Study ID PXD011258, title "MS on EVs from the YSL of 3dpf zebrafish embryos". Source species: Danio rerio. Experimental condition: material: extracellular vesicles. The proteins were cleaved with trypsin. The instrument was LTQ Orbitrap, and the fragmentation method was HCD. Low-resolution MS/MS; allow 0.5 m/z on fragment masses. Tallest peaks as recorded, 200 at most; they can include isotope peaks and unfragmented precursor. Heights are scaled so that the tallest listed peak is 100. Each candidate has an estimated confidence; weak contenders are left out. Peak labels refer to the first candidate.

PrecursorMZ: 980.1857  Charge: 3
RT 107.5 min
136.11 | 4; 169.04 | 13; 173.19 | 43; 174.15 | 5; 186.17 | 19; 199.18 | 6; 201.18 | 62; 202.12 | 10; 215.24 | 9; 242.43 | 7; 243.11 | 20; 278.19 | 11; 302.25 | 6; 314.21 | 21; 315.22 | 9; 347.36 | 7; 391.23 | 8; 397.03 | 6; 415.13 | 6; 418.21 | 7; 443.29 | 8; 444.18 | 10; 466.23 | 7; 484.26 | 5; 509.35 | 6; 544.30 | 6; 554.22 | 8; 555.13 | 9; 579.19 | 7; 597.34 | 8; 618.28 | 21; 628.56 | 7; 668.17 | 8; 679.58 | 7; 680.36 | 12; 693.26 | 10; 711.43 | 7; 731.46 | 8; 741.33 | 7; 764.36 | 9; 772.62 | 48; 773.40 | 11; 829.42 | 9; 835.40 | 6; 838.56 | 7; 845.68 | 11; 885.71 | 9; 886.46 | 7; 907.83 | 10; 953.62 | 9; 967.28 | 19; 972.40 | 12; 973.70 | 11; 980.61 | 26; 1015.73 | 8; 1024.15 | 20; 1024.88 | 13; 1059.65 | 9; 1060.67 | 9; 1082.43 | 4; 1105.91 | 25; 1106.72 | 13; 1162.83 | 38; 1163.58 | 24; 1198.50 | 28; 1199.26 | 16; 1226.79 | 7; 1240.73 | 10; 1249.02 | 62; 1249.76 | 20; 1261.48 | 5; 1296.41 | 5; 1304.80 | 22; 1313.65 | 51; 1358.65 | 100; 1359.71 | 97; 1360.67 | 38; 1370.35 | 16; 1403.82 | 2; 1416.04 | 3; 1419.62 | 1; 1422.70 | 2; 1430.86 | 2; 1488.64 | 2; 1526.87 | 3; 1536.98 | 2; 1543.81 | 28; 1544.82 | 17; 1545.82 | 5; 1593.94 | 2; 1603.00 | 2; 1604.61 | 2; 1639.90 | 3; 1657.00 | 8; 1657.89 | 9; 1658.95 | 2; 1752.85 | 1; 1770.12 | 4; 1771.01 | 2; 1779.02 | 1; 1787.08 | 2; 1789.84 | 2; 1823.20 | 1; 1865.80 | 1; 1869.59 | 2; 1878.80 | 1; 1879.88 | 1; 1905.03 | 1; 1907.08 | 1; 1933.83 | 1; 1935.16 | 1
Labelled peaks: 418.21 = y4, 618.28 = y6 +AE, 731.46 = y7 +I, 1059.65 = y11, 1358.65 = y14 +PSD, 1543.81 = y15 +K[Carbamidomethyl], 772.62 = y15(2+), 1657.00 = y16 +I, 829.42 = y16(2+), 1770.12 = y17 +I, 885.71 = y17(2+), 967.28 = y18(2+) +Y, 1024.15 = y19(2+) +N, 1105.91 = y20(2+) +Y, 1162.83 = y21(2+) +N, 1198.50 = y22(2+) +A, 1249.02 = y23(2+) +T, 1313.65 = y24(2+) +E, 201.18 = b2 +SL, 314.21 = b3 +I, 443.29 = b4 +E, 544.30 = b5 +T, 1879.88 = b16, 1526.87 = y15-NH3, 1639.90 = y16-NH3, 597.34 = b6-H2O, 711.43 = b7-H2O, 173.19 = a2, 136.11 = imm(Y), 1359.71 = y14 13C, 1544.82 = y15 13C, 1657.89 = y16 13C, 1771.01 = y17 13C
Ranking:
* SLIETANYNYIIK[Carbamidomethyl]PSDSGALIAEATVK | 0.90
Modifications: carbamidomethylation on K13 | Elemental formula: C131H212N32O44 | Calculated mass: 2937.5335 Da | Error: +0.6 ppm | Bonds covered: 16 of 26 | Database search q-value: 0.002 | Protein match: Vitellogenin 2 (vtg2, Q1MTC4) | Residues: 213-239 | Stretches of unproven order: S1-L2, P14-D16, S17-L20, A22-E23, A24-K27